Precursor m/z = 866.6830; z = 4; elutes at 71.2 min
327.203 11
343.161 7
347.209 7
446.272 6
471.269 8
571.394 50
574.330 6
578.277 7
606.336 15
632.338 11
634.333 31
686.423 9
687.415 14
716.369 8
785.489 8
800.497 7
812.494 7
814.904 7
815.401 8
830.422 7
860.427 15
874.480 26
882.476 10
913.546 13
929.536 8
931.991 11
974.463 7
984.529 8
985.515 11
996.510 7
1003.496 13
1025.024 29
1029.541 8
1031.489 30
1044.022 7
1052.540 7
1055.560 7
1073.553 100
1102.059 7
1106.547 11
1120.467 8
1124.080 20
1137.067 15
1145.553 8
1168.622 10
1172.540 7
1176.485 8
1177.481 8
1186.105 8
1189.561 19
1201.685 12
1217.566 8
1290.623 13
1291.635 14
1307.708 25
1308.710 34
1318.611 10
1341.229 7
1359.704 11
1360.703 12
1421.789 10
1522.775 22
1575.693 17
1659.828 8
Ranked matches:
#1 SRLNYPENGWTPGEDSYREWIQVDLGLLR, 99%
Mods: none
Formula: C155H231N43O48
Calculated monoisotopic mass: 3462.6957 Da
Backbone bonds with an ion: 15 of 28
Protein: Neuropilin-1 (NRP1, O14786)
Residues: 306-334
Protein's organism: Homo sapiens
Observed mass: 3462.703 Da
Fragment ions:
- y5, 571.39
- y6, 686.42
- y7, 785.49
- y8, 913.55
- y14(2+), 874.48
- y15(2+), 931.99
- y16(2+), 996.51
- y17(2+), 1025.02
- y18(2+), 1073.55
- y19(2+), 1124.08
- b4, 471.27
- b5, 634.33
- b7, 860.43
- b8, 974.46
- b9, 1031.49
- b10, 1217.57
- b11, 1318.61
- a5, 606.34
- a9, 1003.50
- a11, 1290.62
- int(QVD), 343.16
- a11 iso1, 1291.64

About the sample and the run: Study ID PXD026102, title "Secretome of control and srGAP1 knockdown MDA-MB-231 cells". Sampled organism(s): Homo sapiens. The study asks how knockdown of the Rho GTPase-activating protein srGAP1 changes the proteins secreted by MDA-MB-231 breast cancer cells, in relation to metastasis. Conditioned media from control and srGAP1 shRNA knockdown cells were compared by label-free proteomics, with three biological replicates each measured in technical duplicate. Recorded for this sample: strain: MDA-MB-231; material: conditioned medium (secretome); health: breast cancer; time: 48 h conditioning. The protease here was trypsin. Source instrument: Q Exactive HF.